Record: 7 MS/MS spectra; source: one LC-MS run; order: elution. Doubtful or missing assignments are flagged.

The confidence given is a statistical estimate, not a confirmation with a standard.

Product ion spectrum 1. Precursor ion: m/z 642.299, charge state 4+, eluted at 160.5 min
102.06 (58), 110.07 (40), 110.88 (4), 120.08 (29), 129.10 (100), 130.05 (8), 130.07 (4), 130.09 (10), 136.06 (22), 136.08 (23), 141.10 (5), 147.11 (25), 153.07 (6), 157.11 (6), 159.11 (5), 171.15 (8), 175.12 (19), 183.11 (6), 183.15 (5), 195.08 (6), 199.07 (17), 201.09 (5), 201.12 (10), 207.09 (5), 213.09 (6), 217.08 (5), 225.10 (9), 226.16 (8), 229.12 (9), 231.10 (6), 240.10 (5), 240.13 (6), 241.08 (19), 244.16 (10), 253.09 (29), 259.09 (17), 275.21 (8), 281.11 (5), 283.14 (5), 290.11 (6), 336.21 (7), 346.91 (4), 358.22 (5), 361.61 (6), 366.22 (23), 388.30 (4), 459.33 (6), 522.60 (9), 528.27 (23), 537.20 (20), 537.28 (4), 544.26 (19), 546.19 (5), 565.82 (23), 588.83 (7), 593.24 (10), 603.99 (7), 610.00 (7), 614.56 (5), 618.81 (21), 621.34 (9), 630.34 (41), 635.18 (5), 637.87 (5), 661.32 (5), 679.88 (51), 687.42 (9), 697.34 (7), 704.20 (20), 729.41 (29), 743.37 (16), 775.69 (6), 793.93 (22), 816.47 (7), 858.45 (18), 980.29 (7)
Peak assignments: imm E at 102.06 | imm H at 110.07 | y1-H2O at 129.10 | y1-NH3 at 130.09 | y1 at 147.11 | a2 at 225.10 | b2 at 253.09 | y2 at 275.21 | b6^2+ at 361.61 | y3 at 388.30 | y4 at 459.33 | b5-H3PO4 at 537.20 | y10^2+ at 565.82 | y11-H2O^2+ at 621.34 | y11^2+ at 630.34 | b5 at 635.18 | y12^2+ at 679.88 | b6-H2O at 704.20 | y13^2+ at 729.41 | y14^2+ at 793.93 | y7 at 816.47 | y15^2+ at 858.45 | b8 at 980.29
Matches:
#1 DHS(+79.97)SQSEEEVVEGEKEVEALKK 60%
#2 DHSS(+79.97)QSEEEVVEGEKEVEALKK 30%
Same sequence; the site is what is uncertain.
Source protein: BCL2/adenovirus E1B 19 kDa protein-interacting protein 3-like (BNIP3L, O60238)
Residues: 115-136
Protein's organism: Homo sapiens
Neutral mass: 2565.167 Da

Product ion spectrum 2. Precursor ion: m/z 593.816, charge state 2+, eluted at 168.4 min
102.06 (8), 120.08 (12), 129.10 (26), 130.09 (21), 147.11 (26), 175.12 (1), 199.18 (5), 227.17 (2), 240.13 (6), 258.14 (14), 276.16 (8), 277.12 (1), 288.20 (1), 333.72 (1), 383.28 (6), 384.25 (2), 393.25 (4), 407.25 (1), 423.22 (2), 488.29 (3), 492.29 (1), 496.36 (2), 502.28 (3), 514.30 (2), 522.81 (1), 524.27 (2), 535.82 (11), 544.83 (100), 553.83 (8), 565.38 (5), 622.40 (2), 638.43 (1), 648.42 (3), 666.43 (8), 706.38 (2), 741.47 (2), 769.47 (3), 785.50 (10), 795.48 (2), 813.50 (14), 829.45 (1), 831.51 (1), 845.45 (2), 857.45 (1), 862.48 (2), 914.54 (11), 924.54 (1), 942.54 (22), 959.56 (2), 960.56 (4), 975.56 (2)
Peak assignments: imm E at 102.06 | imm F at 120.08 | y1-H2O at 129.10 | y1-NH3 at 130.09 | y1 at 147.11 | a2 at 199.18 | b2 at 227.17 | y2-H2O at 258.14 | y2 at 276.16 | internal FE at 277.12 | b6-H3PO4^2+ at 333.72 | b3 at 383.28 | b7-H3PO4^2+ at 407.25 | y3 at 423.22 | y8-H3PO4^2+ at 488.29 | b4 at 496.36 | y4 at 524.27 | precursor-H3PO4^2+ at 544.83 | b5-H3PO4 at 565.38 | b6-H3PO4 at 666.43 | y6-H3PO4 at 706.38 | b7-H3PO4 at 813.50 | y7-H3PO4 at 862.48 | b8-H3PO4 at 942.54 | y8-H3PO4 at 975.56
Matches:
#1 ILRLS(+79.97)TFEK 98%
Source protein: Serine/threonine-protein kinase 10 (STK10, O94804)
Residues: 9-17
Protein's organism: Homo sapiens
Neutral mass: 1185.617 Da

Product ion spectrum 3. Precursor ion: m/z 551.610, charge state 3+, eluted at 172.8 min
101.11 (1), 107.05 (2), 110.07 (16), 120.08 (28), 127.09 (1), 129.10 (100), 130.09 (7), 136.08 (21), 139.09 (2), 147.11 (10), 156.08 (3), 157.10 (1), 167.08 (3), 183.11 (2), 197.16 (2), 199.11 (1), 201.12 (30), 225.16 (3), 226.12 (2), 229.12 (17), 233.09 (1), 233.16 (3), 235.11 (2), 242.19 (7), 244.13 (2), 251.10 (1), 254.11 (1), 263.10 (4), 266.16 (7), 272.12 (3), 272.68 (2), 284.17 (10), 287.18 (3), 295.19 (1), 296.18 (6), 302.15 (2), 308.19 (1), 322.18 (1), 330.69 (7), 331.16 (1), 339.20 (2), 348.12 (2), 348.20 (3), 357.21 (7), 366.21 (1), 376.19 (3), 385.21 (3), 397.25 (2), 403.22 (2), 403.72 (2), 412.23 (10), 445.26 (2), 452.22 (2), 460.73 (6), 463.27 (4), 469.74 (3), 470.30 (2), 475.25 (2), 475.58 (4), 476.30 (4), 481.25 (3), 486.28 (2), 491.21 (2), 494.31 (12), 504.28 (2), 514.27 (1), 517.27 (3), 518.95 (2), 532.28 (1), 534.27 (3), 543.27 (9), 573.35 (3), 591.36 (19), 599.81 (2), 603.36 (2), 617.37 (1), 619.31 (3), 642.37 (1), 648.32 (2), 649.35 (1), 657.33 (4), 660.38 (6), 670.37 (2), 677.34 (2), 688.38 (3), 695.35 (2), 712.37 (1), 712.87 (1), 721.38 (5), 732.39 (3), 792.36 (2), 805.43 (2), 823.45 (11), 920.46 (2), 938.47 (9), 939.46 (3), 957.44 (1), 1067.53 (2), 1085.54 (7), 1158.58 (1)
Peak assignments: imm K at 101.11 | imm H at 110.07 | imm F at 120.08 | y1-H2O at 129.10 | y1-NH3 at 130.09 | imm Y at 136.08 | y1 at 147.11 | internal DL-CO at 201.12 | b2-NH3 at 225.16 | internal DL at 229.12 | internal FD-CO at 235.11 | b2 at 242.19 | internal KD at 244.13 | internal FD at 263.10 | y2-H2O at 266.16 | y2 at 284.17 | y5^2+ at 296.18 | internal PPL at 308.19 | y6-H3PO4^2+ at 330.69 | b3-H2O at 339.20 | internal PLH at 348.20 | b3 at 357.21 | internal DLF at 376.19 | y3 at 397.25 | y7-H3PO4^2+ at 412.23 | internal PPLH at 445.26 | y8-H3PO4^2+ at 469.74 | b4 at 470.30 | y4-H2O at 476.30 | internal DLFD at 491.21 | y4 at 494.31 | internal KDLF at 504.28 | precursor-H3PO4^3+ at 518.95 | y9-H3PO4^2+ at 543.27 | y5 at 591.36 | y10-H3PO4^2+ at 599.81 | b5 at 617.37 | y11-H3PO4^2+ at 657.33 | y6-H3PO4 at 660.38 | y12-H3PO4^2+ at 721.38 | b6 at 732.39 | y7-H3PO4 at 823.45 | y8-H3PO4 at 938.47 | y9-H3PO4 at 1085.54 | b10-H3PO4 at 1158.58
Matches:
#1 LKDLFDYS(+79.97)PPLHK 99%
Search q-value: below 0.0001
Source protein: Bcl-2-associated transcription factor 1 (BCLAF1, Q9NYF8)
Residues: 505-517
Protein's organism: Homo sapiens
Neutral mass: 1651.808 Da

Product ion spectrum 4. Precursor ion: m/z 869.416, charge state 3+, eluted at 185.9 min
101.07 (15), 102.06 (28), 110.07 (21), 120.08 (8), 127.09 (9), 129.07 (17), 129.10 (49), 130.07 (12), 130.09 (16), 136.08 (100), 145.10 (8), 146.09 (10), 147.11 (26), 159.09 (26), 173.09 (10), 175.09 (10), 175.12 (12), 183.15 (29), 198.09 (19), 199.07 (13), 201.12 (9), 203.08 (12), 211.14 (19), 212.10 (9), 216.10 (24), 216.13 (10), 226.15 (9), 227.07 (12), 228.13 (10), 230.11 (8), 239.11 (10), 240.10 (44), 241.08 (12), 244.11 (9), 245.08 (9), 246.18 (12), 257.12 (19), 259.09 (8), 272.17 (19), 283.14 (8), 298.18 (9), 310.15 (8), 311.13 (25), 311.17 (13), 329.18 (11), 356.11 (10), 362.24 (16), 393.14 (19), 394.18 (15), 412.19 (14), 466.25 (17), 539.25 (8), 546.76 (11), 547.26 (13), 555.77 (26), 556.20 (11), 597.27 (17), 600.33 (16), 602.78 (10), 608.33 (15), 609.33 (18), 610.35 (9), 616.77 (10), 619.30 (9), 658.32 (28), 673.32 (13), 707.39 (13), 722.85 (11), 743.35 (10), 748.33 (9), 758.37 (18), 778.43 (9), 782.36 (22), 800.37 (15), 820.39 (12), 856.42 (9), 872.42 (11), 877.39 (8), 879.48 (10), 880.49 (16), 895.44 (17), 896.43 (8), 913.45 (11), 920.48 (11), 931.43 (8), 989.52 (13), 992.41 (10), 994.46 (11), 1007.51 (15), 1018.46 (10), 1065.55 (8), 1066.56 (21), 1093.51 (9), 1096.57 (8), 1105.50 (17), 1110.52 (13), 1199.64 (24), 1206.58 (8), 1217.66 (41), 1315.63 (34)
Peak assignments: a1 at 101.07 | y1-H2O at 129.10 | y1-NH3 at 130.09 | imm Y at 136.08 | internal AT-CO at 145.10 | y1 at 147.11 | imm W at 159.09 | internal AT at 173.09 | internal PL-CO at 183.15 | internal NT-H2O at 198.09 | internal LS at 201.12 | internal PL at 211.14 | internal TQ-H2O at 212.10 | internal NT at 216.10 | internal SK at 216.13 | internal IN at 228.13 | internal TQ at 230.11 | b2-H2O at 239.11 | b2-NH3 at 240.10 | internal GW at 244.11 | b2 at 257.12 | internal PLS at 298.18 | b3-H2O at 310.15 | b3-NH3 at 311.13 | internal INT-H2O at 311.17 | internal INT at 329.18 | y3 at 362.24 | b4-NH3 at 412.19 | b5-H2O at 539.25 | b6-NH3 at 597.27 | y12-H3PO4^2+ at 609.33 | y12^2+ at 658.32 | b7-H2O at 782.36 | b7 at 800.37 | y7-H2O at 856.42 | b8-H2O at 895.44 | b8-NH3 at 896.43 | b8 at 913.45 | y9-H3PO4 at 920.48 | y8 at 931.43 | y10-H3PO4 at 1007.51 | y9 at 1018.46 | y10 at 1105.50 | b10-H2O at 1110.52 | y12-H3PO4 at 1217.66 | y12 at 1315.63
Matches:
#1 QQATQGWINTYPLSSGMS(+79.97)TISKK 55%
#2 QQATQGWINTYPLSSGMST(+79.97)ISKK 25%
Same sequence; the site is what is uncertain.
Source protein: Phosphatidylinositol 4-kinase alpha (PI4KA, P42356)
Residues: 1446-1468
Protein's organism: Homo sapiens
Neutral mass: 2605.226 Da

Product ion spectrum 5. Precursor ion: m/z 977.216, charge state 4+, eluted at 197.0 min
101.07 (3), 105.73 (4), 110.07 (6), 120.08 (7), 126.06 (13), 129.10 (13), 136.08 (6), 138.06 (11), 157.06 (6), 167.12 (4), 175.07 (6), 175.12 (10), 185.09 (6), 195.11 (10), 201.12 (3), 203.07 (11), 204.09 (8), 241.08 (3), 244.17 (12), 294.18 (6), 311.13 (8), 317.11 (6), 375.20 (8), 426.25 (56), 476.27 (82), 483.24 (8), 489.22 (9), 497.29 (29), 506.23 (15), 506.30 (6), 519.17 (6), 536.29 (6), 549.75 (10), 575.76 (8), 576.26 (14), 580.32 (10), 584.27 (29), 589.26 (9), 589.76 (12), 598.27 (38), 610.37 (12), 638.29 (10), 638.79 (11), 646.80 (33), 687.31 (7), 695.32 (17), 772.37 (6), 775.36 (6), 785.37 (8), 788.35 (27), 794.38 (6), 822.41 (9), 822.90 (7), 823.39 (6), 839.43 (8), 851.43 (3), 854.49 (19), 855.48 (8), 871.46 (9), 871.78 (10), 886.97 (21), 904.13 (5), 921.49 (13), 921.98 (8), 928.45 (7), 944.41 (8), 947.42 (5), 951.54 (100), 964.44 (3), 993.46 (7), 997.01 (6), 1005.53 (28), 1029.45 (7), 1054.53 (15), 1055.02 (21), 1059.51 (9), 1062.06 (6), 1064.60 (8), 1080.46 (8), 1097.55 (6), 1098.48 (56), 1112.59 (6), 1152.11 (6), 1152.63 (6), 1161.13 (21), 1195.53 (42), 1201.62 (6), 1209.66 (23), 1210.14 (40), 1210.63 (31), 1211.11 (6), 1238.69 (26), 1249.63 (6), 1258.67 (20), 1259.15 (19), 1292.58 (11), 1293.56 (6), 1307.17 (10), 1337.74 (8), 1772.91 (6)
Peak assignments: imm H at 110.07 | imm F at 120.08 | internal PP-CO at 167.12 | a2 at 175.07 | y1 at 175.12 | internal PS at 185.09 | internal PP at 195.11 | internal SL at 201.12 | b2 at 203.07 | b3 at 317.11 | y4 at 426.25 | y9^2+ at 476.27 | y5 at 497.29 | b10-H2O^2+ at 506.23 | internal PPPTL at 506.30 | b5 at 519.17 | b11-H3PO4^2+ at 549.75 | b12-H3PO4^2+ at 598.27 | y6 at 610.37 | b13-H3PO4^2+ at 646.80 | b14-H3PO4^2+ at 695.32 | b7 at 788.35 | b16-H3PO4^2+ at 794.38 | y24^3+ at 839.43 | y8 at 854.49 | y25^3+ at 871.78 | y17^2+ at 886.97 | y26^3+ at 904.13 | y18-H3PO4^2+ at 921.49 | y9 at 951.54 | y20-H3PO4^2+ at 1005.53 | b10 at 1029.45 | y20^2+ at 1054.53 | y21-H3PO4^2+ at 1062.06 | b11-H3PO4 at 1098.48 | y22-H3PO4^2+ at 1112.59 | y23-H3PO4^2+ at 1161.13 | b12-H3PO4 at 1195.53 | y24-H3PO4^2+ at 1209.66 | y12 at 1238.69 | y24-H2O^2+ at 1249.63 | b13-H3PO4 at 1292.58 | y25^2+ at 1307.17 | y13 at 1337.74
Matches:
#1 SDNSDIRPSGS(+79.97)PPPPTLPAS(+79.97)PSNHVSSLPPFIAPPGR 65%
#2 SDNSDIRPS(+79.97)GSPPPPTLPAS(+79.97)PSNHVSSLPPFIAPPGR 30%
Same sequence; the site is what is uncertain.
Source protein: Histone-lysine N-methyltransferase 2C (KMT2C, Q8NEZ4)
Residues: 2927-2963
Protein's organism: Homo sapiens
Neutral mass: 3904.835 Da

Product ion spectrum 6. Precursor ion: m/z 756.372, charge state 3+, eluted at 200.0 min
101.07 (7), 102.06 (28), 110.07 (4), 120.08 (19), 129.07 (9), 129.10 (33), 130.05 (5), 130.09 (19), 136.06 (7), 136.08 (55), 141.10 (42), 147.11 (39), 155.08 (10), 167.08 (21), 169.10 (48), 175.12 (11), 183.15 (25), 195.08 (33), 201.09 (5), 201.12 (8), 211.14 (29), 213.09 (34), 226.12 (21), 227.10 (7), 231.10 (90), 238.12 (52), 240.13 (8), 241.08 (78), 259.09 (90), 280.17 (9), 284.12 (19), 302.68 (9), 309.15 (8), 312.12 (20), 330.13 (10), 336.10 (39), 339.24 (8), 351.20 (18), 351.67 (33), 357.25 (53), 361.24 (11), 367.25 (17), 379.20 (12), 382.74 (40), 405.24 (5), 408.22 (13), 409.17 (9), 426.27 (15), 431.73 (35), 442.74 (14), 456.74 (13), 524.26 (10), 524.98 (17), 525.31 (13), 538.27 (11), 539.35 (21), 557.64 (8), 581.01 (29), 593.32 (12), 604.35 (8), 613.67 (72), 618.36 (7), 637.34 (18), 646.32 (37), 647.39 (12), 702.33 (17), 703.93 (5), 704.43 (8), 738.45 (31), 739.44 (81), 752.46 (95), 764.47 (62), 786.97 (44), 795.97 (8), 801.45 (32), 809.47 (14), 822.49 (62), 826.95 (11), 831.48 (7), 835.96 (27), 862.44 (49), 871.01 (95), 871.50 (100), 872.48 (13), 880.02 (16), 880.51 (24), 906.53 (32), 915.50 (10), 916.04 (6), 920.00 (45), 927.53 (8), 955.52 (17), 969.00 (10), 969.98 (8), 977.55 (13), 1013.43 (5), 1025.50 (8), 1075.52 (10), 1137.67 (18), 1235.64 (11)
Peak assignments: a1 at 102.06 | imm H at 110.07 | y1-H2O at 129.10 | y1-NH3 at 130.09 | y1 at 147.11 | a2 at 231.10 | b2-H2O at 241.08 | b2 at 259.09 | y7^2+ at 405.24 | y9^2+ at 538.27 | y7 at 809.47
Matches:
#1 EELLANT(+79.97)ELVEHIT(+79.97)AALIK 60%
Neutral mass: 2266.094 Da

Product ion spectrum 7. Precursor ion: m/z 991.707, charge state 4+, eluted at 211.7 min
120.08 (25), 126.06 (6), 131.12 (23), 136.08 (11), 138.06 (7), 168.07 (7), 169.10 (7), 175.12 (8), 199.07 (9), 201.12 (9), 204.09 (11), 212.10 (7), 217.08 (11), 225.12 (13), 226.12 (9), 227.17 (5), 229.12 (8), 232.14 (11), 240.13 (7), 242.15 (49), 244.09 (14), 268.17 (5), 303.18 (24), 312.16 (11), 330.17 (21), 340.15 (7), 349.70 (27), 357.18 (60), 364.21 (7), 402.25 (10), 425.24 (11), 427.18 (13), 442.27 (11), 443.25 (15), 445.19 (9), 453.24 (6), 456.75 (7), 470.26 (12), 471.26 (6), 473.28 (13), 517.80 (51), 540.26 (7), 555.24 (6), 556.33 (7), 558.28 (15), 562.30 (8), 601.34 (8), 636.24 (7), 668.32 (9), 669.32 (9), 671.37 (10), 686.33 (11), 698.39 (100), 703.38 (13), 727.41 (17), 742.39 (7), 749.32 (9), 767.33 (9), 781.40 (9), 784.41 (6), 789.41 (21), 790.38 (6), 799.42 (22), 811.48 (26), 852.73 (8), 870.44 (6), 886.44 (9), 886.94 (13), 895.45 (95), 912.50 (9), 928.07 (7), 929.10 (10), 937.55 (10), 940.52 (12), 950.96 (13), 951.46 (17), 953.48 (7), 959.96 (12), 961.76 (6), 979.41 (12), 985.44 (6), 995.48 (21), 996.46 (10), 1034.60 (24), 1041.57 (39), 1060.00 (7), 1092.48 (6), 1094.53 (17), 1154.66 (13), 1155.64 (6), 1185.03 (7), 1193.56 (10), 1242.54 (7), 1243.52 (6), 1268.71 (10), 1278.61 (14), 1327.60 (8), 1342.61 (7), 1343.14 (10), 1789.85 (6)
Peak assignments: y1 at 175.12 | internal SE-H2O at 199.07 | internal IS at 201.12 | internal SE at 217.08 | b2-NH3 at 225.12 | internal PQ at 226.12 | internal LL at 227.17 | internal DI at 229.12 | y2 at 232.14 | b2 at 242.15 | internal QD at 244.09 | y3 at 303.18 | internal ISE-H2O at 312.16 | internal ISE at 330.17 | b3-NH3 at 340.15 | y7^2+ at 349.70 | b3 at 357.18 | y4 at 402.25 | internal EAEP at 427.18 | a4 at 442.27 | internal ISEL at 443.25 | internal DISE at 445.19 | b4-NH3 at 453.24 | b4 at 470.26 | y5 at 473.28 | b5-NH3 at 540.26 | y6 at 601.34 | internal PDGDHN at 636.24 | b6-H2O at 668.32 | b6 at 686.33 | y7 at 698.39 | y13^2+ at 703.38 | b7-H2O at 781.40 | y15^2+ at 789.41 | b7 at 799.42 | y8 at 811.48 | y17-H2O^2+ at 886.44 | y17-NH3^2+ at 886.94 | y17^2+ at 895.45 | b8 at 912.50 | y9 at 940.52 | y18-H2O^2+ at 950.96 | y18-H2O^2+ iso1 at 951.46 | y18^2+ at 959.96 | y19^2+ at 995.48 | y10 at 1041.57 | y20^2+ at 1060.00 | y11 at 1154.66 | y23-H3PO4^2+ at 1242.54 | y12 at 1268.71 | y25-H3PO4^2+ at 1327.60
Matches:
#1 LQDISELLATGAGLS(+79.97)ES(+79.97)EAEPDGDHNITELPQAVAGR 60%
#2 LQDISELLAT(+79.97)GAGLSES(+79.97)EAEPDGDHNITELPQAVAGR 20%
#3 LQDISELLAT(+79.97)GAGLS(+79.97)ESEAEPDGDHNITELPQAVAGR 15%
Same sequence; the site is what is uncertain.
Source protein: Suppressor of SWI4 1 homolog (PPAN, Q9NQ55)
Residues: 224-260
Protein's organism: Homo sapiens
Neutral mass: 3962.799 Da

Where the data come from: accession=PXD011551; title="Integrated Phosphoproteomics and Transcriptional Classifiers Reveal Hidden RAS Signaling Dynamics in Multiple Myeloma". Source species: Homo sapiens. Sample conditions: health: multiple myeloma; strain: AMO-1; extract: phosphopeptide enrichment (Fe3+-IMAC). The sample was digested using trypsin. Instrument: Q Exactive Plus (fragmentation by HCD).